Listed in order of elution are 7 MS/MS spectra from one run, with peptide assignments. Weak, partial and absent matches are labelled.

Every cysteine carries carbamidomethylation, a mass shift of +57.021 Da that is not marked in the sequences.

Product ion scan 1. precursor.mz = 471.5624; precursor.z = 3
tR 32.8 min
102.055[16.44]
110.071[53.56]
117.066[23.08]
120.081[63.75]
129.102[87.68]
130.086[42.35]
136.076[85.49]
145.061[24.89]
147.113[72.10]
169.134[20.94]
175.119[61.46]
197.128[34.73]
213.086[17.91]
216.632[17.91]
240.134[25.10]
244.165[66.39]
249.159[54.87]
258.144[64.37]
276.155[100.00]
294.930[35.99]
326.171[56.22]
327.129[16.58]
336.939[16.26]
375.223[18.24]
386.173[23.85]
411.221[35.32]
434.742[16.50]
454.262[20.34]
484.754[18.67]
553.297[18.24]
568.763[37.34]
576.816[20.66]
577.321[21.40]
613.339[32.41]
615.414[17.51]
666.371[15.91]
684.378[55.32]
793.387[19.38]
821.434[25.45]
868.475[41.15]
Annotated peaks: 129.102 y(1)-H2O; 136.076 Imm-Y; 147.113 y(1); 249.159 a(2); 130.086 y(1)-NH3; 568.763 y(10)^2; 102.055 Imm-E
Ranking:
- YLPDEKDAYGNK (prob. 60%)
Precursor neutral mass: 1411.665 Da

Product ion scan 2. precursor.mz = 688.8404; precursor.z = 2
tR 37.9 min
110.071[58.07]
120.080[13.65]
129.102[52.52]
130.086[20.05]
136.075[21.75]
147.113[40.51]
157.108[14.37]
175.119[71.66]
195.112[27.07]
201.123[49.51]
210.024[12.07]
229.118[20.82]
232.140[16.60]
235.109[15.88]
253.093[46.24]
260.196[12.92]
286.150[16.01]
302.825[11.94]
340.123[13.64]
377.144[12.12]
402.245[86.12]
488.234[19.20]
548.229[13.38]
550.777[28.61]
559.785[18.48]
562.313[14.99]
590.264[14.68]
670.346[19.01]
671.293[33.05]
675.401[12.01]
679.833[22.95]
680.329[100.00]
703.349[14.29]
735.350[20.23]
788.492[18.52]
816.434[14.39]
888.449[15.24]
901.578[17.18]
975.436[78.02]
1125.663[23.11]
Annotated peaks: 680.329 precursor-NH3^2; 402.245 y(3); 975.436 b(9); 175.119 y(1); 679.833 precursor-H2O^2; 286.150 y(2)-NH3; 157.108 y(1)-H2O; 548.229 b(4)
Ranking:
- RMMEVAAADVQR (prob. 90%)
Mass error: -2.8 ppm | Explained intensity: 36% | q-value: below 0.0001 | Precursor neutral mass: 1375.666 Da
Looks chimeric with: HDSHLLITNSIK (2+, m/z 689.38): 147.113 y(1); 253.093 b(2); 260.196 y(2); 340.123 b(3); 590.264 b(5); 675.401 y(6); 703.349 b(6); 788.492 y(7); 816.434 b(7); 1125.663 y(10)

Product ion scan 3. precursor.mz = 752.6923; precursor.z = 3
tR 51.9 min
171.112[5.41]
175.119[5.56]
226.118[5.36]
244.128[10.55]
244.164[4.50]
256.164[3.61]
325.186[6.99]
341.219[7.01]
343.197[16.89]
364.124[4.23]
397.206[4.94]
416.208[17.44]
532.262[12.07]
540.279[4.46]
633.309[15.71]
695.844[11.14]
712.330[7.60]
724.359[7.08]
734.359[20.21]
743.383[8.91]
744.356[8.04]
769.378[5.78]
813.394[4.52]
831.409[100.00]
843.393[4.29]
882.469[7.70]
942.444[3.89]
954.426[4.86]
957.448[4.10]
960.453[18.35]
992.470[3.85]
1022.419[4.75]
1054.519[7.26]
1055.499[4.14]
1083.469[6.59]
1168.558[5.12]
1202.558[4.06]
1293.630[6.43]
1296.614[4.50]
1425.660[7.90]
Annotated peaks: 831.409 y(7); 734.359 y(6); 960.453 y(8); 416.208 y(7)^2; 343.197 b(3); 633.309 y(5); 532.262 y(4); 244.128 b(2); 1425.660 b(16); 882.469 b(10); 1054.519 b(12); 325.186 b(3)-H2O; 769.378 b(9); 175.119 y(1); 171.112 internal GI; 226.118 b(2)-H2O; 1168.558 b(14); 813.394 y(7)-H2O; 1296.614 b(15); 957.448 y(20)^2; 1202.558 y(11); 942.444 y(8)-H2O
Ranking:
- DKVPSAGGGIGDGGQEPTTGNWR (prob. 99%)
Mass error: -0.7 ppm | Explained intensity: 73% | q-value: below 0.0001 | Precursor neutral mass: 2255.055 Da

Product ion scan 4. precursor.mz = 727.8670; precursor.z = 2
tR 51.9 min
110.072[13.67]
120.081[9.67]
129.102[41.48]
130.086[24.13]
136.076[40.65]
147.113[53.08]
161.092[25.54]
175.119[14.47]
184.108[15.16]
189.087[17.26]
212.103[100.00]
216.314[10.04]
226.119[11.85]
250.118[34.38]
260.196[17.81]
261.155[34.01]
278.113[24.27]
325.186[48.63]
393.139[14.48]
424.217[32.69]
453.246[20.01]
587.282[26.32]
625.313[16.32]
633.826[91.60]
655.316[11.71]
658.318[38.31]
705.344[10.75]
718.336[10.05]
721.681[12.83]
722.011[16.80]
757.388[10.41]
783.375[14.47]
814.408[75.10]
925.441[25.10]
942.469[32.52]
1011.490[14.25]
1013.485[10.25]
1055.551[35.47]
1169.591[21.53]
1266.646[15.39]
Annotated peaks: 212.103 internal PN; 633.826 y(11)^2; 814.408 y(7); 147.113 y(1); 325.186 internal PNL; 129.102 y(1)-H2O; 136.076 Imm-Y; 658.318 y(5); 1055.551 y(9); 250.118 internal YN-CO; 261.155 y(2); 424.217 y(3); 942.469 y(8); 587.282 y(4); 161.092 a(2); 925.441 y(8)-NH3; 278.113 internal YN; 130.086 y(1)-NH3; 1169.591 y(10); 453.246 internal PNLQ; 189.087 b(2); 625.313 y(11)-NH3^2; 1266.646 y(11); 184.108 internal PN-CO; 757.388 y(6)
Ranking:
- TSPNLQGVAYYNK (prob. 99%)
Mass error: -0.5 ppm | Explained intensity: 82% | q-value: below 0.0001 | Precursor neutral mass: 1453.719 Da

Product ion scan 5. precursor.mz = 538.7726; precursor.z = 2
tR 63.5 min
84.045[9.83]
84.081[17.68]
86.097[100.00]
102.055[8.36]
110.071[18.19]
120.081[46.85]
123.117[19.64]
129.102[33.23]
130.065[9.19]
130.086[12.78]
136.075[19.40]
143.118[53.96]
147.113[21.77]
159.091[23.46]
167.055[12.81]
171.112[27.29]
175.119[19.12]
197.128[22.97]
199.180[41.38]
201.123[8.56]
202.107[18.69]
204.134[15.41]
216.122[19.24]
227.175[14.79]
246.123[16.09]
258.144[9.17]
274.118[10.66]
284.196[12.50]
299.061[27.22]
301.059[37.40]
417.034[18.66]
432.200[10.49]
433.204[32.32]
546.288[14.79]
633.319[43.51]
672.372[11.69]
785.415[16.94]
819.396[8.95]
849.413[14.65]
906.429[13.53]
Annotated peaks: 86.097 Imm-L/I; 143.118 a(2); 633.319 y(7); 129.102 y(1)-H2O; 433.204 y(5); 171.112 b(2); 159.091 Imm-W; 147.113 y(1); 84.081 Imm-K-NH3; 246.123 internal SW-CO; 204.134 y(2); 546.288 y(6); 906.429 y(9); 130.086 y(1)-NH3; 274.118 internal SW; 258.144 b(3); 819.396 y(8); 201.123 internal LS
Ranking:
- GLSWSIGGDGK (prob. 99%)
Mass error: +0.8 ppm | Explained intensity: 52% | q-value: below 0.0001 | Precursor neutral mass: 1075.531 Da

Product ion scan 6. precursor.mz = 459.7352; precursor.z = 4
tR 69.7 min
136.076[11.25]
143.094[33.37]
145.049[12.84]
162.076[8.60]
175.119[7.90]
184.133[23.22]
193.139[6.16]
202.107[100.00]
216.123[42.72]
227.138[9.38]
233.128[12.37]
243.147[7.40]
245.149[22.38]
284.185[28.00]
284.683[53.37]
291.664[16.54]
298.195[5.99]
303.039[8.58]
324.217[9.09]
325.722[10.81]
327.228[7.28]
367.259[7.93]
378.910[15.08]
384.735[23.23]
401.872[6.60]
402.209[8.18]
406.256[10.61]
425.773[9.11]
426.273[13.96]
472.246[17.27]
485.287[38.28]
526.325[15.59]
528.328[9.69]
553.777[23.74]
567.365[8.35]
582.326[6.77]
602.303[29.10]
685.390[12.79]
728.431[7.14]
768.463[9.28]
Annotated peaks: 602.303 y(9)^2; 553.777 y(8)^2; 472.246 y(7)^2; 291.664 y(4)^2; 136.076 Imm-Y; 402.209 y(9)^3 13C; 175.119 y(1); 582.326 y(4); 401.872 y(9)^3
Ranking:
- FTVDGIPYFVDHNRR (prob. 90%)
Mass error: +0.1 ppm | Explained intensity: 18% | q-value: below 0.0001 | Precursor neutral mass: 1834.912 Da

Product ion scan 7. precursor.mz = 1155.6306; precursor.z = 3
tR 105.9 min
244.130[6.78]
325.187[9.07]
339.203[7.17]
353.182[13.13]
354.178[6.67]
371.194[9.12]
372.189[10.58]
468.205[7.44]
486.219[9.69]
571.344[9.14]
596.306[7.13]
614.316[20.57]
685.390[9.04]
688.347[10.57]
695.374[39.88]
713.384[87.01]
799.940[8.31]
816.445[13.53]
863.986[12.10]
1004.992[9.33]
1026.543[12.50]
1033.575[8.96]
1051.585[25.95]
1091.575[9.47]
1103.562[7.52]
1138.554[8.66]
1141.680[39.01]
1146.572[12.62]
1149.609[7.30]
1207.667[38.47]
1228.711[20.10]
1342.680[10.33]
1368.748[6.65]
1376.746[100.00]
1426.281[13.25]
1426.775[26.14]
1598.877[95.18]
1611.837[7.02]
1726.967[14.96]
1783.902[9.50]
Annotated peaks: 1376.746 y(24)^2; 1598.877 y(14); 713.384 b(6); 695.374 b(6)-H2O; 1141.680 y(10); 1207.667 y(21)^2; 1426.775 y(25)^2 13C; 1051.585 b(9); 614.316 b(5); 1228.711 y(11); 1726.967 y(15); 1426.281 y(25)^2; 353.182 b(3)-H2O; 863.986 y(15)^2; 372.189 internal QDK; 688.347 internal PGFSWI; 486.219 b(4); 571.344 y(10)^2; 371.194 b(3); 325.187 internal VPQ; 685.390 a(6); 1033.575 b(9)-H2O; 799.940 y(14)^2; 468.205 b(4)-H2O; 1149.609 precursor-H2O^3; 339.203 internal PQL; 596.306 b(5)-H2O; 244.130 internal DK
Ranking:
- ELQDKVPQLPGFSWIKPCLSPPNIVYIGLR (prob. 90%)
Mass error: +0.3 ppm | Explained intensity: 85% | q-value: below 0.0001 | Precursor neutral mass: 3463.870 Da

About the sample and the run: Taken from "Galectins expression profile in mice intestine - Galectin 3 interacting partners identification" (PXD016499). Sample source (organism): Mus musculus. Conditions of this sample: strain: C57BL/6; material: jejunum enterocytes. Protease for the digest: trypsin. Fragmentation type: HCD.